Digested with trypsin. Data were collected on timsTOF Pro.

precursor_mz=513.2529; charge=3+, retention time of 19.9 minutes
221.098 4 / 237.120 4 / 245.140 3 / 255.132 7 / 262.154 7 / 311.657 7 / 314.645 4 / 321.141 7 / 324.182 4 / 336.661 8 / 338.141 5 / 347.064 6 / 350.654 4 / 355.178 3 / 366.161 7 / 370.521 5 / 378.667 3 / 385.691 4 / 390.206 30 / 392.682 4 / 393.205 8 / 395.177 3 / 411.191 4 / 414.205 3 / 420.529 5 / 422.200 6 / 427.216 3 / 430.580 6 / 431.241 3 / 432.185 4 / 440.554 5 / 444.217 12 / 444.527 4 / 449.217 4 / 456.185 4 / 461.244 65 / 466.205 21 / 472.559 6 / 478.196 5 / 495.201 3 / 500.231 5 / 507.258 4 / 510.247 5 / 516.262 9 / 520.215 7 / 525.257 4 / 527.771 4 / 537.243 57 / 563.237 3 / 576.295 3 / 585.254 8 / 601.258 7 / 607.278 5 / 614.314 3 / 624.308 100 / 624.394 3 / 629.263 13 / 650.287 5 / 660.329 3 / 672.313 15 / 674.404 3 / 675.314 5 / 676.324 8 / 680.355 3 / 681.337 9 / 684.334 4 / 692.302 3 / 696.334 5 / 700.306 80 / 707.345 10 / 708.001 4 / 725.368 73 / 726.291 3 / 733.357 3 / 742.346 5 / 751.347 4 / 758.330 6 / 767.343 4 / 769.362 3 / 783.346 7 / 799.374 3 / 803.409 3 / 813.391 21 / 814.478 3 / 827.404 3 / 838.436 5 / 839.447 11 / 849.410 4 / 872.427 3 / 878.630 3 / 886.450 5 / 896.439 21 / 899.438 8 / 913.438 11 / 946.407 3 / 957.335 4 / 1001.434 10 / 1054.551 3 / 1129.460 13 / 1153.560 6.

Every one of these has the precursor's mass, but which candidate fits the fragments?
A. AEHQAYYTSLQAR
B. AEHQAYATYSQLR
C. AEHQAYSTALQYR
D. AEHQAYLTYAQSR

Option D.

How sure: 99%
Identified fragments:
* 624.308 = y5
* 700.306 = b6
* 725.368 = y6
* 461.244 = y4
* 537.243 = b5
* 390.206 = y3
* 813.391 = b7
* 466.205 = b4
* 896.439 = b8-H2O
* 672.313 = a6
* 444.217 = y4-NH3
* 707.345 = y6-H2O
* 262.154 = y2
* 520.215 = b5-NH3
* 607.278 = y5-NH3
* 838.436 = y7
* 338.141 = b3
* 527.771 = y9-H2O++
* 449.217 = b8-NH3++
* 350.654 = b6++
* 1054.551 = y9-H2O
* 660.329 = y11-H2O++